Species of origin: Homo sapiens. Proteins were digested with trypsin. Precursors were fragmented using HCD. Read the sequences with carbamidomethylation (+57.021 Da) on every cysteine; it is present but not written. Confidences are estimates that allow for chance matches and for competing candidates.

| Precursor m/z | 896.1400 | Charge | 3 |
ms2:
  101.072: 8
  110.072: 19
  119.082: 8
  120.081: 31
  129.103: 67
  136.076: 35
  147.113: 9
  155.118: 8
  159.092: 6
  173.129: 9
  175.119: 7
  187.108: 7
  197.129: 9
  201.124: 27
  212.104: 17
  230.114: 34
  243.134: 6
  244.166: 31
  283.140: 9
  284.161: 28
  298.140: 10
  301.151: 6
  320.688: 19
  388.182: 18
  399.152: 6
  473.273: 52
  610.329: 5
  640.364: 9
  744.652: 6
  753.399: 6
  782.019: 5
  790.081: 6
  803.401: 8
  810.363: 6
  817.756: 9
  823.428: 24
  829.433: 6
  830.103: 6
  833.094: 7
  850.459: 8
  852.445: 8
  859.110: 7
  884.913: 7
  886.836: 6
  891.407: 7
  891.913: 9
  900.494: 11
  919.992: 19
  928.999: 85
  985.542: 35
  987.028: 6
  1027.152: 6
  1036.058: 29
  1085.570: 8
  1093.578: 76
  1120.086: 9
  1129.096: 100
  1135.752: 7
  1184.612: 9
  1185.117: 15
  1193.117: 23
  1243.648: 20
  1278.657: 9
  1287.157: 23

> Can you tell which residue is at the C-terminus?
Lysine, i.e. K.

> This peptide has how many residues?
Length: 24 residues.

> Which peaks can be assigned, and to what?
immonium Q at 101.07, immonium H at 110.07, immonium F at 120.08, y1-H2O at 129.10, y1 at 147.11, a2 at 173.13, b2 at 201.12, TQ-H2O internal at 212.10, TQ internal at 230.11, LE internal at 243.13, TQA-H2O internal at 283.14, b3-H2O at 284.16, TQA internal at 301.15, STQA internal at 388.18, y4 at 473.27, y5 at 610.33, y22 3+ at 829.43, y15 2+ at 900.49, y16-H2O 2+ at 919.99, y16 2+ at 929.00, y17 2+ at 985.54, y18 2+ at 1036.06, y19 2+ at 1093.58, y20-H2O 2+ at 1120.09, y20 2+ at 1129.10, y21-NH3 2+ at 1184.61, y21-NH3 2+ M+1 at 1185.12, y21 2+ at 1193.12, y22 2+ at 1243.65, y23-NH3 2+ at 1278.66, y23 2+ at 1287.16

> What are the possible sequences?
ISTQADTIGTETLERLFLSHPQTK - firm, 99%